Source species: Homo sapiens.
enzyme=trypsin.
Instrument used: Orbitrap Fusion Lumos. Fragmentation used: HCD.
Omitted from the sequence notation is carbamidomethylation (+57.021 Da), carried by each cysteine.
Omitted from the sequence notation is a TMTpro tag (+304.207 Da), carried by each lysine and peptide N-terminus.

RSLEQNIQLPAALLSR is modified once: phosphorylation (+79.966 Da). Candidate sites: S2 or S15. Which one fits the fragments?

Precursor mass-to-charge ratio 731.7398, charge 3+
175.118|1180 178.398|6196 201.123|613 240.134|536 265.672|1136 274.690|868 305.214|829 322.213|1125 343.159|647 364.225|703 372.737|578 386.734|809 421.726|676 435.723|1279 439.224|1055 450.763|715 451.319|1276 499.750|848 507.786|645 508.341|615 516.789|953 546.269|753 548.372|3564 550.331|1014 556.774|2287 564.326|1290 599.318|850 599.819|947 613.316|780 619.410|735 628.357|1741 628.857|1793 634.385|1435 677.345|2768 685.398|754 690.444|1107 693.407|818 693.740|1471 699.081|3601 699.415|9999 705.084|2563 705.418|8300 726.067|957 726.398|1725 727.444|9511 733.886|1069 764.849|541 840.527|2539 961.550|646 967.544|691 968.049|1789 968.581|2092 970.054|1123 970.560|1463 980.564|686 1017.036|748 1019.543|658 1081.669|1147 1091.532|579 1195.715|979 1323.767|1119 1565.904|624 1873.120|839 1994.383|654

S2 fits b8++ at 677.345, y7 at 727.444 and y8 at 840.527; the alternative, S15, fails to. The site is S2, and the peptide is written RS[+79.9663]LEQNIQLPAALLSR.

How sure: 0.99
Explained peaks: 727.44 (y7), 699.08 (precursor-H3PO4+++), 677.35 (b8++), 840.53 (y8), 556.77 (b6++), 968.58 (y9), 628.86 (b8-H3PO4++ M+1), 628.36 (b8-H3PO4++), 726.40 (precursor-NH3+++ M+1), 564.33 (b7-H3PO4++), 435.72 (b4++), 175.12 (y1), 1081.67 (y10), 265.67 (b2-H3PO4++), 322.21 (b3-H3PO4++), 1323.77 (y12), 733.89 (b9++), 1195.72 (y11), 726.07 (precursor-NH3+++), 499.75 (b5++), 305.21 (intact tag), 386.73 (b4-H3PO4++), 613.32 (b7++), 450.76 (b5-H3PO4++), 364.23 (y7++), 507.79 (b6-H3PO4++), 1565.90 (y14), 240.13 (internal PAA)